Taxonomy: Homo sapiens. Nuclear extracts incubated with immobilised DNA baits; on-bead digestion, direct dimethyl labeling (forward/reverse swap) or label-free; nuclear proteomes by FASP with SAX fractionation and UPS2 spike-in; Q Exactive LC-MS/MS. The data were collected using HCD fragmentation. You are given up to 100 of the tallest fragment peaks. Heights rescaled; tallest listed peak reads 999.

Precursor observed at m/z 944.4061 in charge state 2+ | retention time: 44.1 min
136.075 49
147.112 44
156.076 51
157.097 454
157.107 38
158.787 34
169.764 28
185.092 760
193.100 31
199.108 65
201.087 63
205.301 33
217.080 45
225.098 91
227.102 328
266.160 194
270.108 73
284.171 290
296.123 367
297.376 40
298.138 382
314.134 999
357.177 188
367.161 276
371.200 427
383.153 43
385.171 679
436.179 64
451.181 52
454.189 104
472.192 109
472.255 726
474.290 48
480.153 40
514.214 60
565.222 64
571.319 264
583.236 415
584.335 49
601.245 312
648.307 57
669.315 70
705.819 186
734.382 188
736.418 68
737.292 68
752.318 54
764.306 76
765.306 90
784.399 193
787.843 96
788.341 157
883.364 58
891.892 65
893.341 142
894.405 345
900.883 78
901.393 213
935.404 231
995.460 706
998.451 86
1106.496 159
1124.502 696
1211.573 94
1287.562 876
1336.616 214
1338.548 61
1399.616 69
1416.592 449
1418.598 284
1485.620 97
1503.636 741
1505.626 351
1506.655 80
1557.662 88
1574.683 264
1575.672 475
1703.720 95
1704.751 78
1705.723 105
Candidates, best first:
1) SPEASEYETC[+57.0215]YVTSHK: confident
Modified residues: carbamidomethylation on C10
Elemental formula: C80H118N20O31S
Precursor error: -0.9 ppm
Bonds covered: 15 of 15
Protein: Cleavage stimulation factor subunit 1 (CSTF1, Q05048)
Order not shown by the fragments: none
Peak identities: 136.08 is immonium Y, 147.11 is y1, 157.10 is a2, 185.09 is b2, 199.11 is int. PE-CO, 201.09 is int. EA, 217.08 is int. SE, 225.10 is int. SH, 227.10 is int. PE, 266.16 is y2-H2O, 284.17 is y2, 296.12 is b3-H2O, 298.14 is int. PEA, 314.13 is b3, 357.18 is a4, 367.16 is b4-H2O, 371.20 is y3, 385.17 is b4, 451.18 is int. ASEY, 454.19 is b5-H2O, 472.26 is y4, 514.21 is int. PEASE, 571.32 is y5, 583.24 is b6-H2O, 601.25 is b6, 734.38 is y6, 752.32 is y12^2, 764.31 is b7, 787.84 is y13^2, 788.34 is y13^2 isotope, 891.89 is y15-H2O^2, 893.34 is b8, 894.41 is y7, 900.88 is y15^2, 935.40 is precursor-H2O^2, 995.46 is y8, 1106.50 is y9-H2O, 1124.50 is y9, 1287.56 is y10, 1416.59 is y11, 1485.62 is y12-H2O, 1503.64 is y12, 1557.66 is y13-NH3, 1574.68 is y13, 1703.72 is y14